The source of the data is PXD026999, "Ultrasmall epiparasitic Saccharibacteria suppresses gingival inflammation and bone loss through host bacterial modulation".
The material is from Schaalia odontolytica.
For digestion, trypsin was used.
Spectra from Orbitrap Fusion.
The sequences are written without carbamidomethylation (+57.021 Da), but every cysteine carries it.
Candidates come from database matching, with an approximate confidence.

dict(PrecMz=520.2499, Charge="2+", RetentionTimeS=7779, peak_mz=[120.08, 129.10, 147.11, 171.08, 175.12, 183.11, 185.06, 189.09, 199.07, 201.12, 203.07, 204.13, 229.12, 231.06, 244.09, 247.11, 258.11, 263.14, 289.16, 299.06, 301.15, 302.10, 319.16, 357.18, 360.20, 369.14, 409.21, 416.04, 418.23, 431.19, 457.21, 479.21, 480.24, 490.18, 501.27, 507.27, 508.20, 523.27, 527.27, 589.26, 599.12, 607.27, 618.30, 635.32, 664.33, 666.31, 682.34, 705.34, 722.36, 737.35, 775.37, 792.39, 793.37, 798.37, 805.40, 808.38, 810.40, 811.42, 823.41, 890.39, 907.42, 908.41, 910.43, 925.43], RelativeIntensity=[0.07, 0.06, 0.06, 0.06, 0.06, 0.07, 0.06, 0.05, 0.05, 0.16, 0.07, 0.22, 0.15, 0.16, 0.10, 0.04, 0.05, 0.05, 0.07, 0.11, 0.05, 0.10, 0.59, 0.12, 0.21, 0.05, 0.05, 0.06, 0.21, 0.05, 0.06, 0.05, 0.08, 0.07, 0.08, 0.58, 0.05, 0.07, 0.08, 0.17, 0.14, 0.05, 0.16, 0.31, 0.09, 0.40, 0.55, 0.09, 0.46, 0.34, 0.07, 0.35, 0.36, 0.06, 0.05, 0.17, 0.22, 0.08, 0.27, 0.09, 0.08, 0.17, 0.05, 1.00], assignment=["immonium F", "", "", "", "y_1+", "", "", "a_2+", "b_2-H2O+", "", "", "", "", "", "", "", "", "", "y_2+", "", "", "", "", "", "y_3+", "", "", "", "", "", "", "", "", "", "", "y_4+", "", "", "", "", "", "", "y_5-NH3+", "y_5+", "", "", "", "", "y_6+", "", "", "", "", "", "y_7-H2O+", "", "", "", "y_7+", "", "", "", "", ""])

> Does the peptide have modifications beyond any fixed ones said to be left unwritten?
No, nothing to report.

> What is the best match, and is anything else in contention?
ESTSQFANR
Chance of being right: 90%

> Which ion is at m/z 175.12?
mz=175.12; ion=y_1+; description=the last residue (R), charge 1+

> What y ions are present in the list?
y1, y2, y3, y4, y5, y6 and y7.

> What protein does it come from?
SUF system NifU family Fe-S cluster assembly protein (FOC40_06485, A0A857AAT6), residues 119 to 127 (shared; other genes: 3).

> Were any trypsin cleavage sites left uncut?
No missed cleavages.